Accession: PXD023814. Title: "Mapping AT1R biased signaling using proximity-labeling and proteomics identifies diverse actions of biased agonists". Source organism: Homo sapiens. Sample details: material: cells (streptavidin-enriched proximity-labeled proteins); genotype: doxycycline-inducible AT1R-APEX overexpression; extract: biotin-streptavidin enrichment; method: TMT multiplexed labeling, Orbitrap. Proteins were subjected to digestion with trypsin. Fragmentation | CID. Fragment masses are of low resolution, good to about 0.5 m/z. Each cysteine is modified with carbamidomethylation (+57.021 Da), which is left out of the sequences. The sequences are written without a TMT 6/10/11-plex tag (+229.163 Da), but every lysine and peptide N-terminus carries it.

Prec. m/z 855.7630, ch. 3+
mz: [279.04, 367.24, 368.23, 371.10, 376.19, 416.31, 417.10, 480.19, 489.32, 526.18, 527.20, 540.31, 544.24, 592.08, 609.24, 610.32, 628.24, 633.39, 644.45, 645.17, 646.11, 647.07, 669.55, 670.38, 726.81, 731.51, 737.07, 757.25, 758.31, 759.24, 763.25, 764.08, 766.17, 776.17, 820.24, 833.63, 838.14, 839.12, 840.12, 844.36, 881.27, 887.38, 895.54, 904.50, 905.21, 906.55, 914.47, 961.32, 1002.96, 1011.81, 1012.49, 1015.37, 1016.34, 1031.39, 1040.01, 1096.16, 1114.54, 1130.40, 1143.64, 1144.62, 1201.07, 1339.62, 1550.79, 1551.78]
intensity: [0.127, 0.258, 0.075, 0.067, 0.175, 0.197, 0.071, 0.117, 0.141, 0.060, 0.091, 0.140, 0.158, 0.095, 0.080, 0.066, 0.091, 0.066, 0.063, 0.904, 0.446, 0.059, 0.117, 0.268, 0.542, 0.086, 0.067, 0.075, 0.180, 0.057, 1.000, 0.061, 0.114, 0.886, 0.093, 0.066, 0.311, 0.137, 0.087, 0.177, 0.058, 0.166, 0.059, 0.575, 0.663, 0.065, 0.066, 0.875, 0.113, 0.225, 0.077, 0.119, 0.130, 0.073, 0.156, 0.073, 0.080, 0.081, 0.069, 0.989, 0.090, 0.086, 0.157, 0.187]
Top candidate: FYPENAEEELVQEITQHLF
Conf.: 99%
Modifications: only the fixed ones | Formula: C115[13C]4H174N25[15N]O37 | Calculated mass: 2564.2638 Da | Precursor error: +1.3 ppm | Protein's organism: Homo sapiens | Precursor neutral mass: 2564.267 Da | Order not fixed by the main ion series: F1-Y2, P3-E4, N5-L10
Fragment matches:
279.04 → y2 +LF
416.31 → y3 +H
544.24 → y4 +Q
645.17 → y5 +T
758.31 → y6 +I
887.38 → y7 +E
1015.37 → y8 +Q
1114.54 → y9 +V
540.31 → b2 +FY
766.17 → b4 +PE
726.81 → b10^2
1550.79 → b11 +V
776.17 → b11^2
904.50 → b13^2 +QE
961.32 → b14^2 +I
1011.81 → b15^2 +T
1201.07 → b18^2 +QHL
526.18 → y4-H2O
527.20 → y4-NH3
628.24 → y5-NH3
1339.62 → y11-NH3
895.54 → b13-H2O^2
609.24 → a3
646.11 → y5 13C
759.24 → y6 13C
1551.78 → b11 13C